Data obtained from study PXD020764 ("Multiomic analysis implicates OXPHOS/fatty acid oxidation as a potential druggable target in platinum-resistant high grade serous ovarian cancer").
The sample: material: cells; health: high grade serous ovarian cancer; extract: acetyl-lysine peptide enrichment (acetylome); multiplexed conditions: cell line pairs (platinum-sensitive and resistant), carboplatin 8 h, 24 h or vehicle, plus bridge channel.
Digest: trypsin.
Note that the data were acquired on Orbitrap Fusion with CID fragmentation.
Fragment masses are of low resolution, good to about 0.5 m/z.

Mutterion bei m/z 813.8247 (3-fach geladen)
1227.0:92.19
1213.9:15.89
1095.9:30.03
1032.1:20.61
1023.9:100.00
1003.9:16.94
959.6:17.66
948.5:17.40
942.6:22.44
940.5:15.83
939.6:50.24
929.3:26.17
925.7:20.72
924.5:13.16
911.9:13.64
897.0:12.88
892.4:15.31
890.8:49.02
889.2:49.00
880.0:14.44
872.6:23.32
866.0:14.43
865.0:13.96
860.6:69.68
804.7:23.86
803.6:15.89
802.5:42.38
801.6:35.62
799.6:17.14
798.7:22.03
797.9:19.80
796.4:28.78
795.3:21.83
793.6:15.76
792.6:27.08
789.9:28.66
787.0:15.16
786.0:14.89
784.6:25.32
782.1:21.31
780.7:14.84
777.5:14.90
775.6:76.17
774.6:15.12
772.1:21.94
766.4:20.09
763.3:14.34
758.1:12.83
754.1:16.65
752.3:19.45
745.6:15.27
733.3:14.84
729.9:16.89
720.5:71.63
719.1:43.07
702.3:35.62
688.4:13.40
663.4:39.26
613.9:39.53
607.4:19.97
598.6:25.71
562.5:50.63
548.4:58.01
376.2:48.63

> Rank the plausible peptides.
(tmt)-LLLNNGAK(ac)MPILGLGTWK(tmt) - 0.99

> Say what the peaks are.
1023.9 b17-H2O^2 | 1227.0 b9 | 775.6 b12^2 | 720.5 y4 | 860.6 b14^2 | 548.4 b8^2 or y13^3 | 562.5 y2 | 939.6 b16^2 | 890.8 y6 | 889.2 b15^2 | 376.2 y1 | 719.1 b11^2 | 613.9 b9^2 | 663.4 y3 | 1095.9 b8 | 795.3 b13-H2O^2 | 925.7 b7 | 1003.9 y7 | 1213.9 y9 | 780.7 b5-NH3 | 758.1 y11^2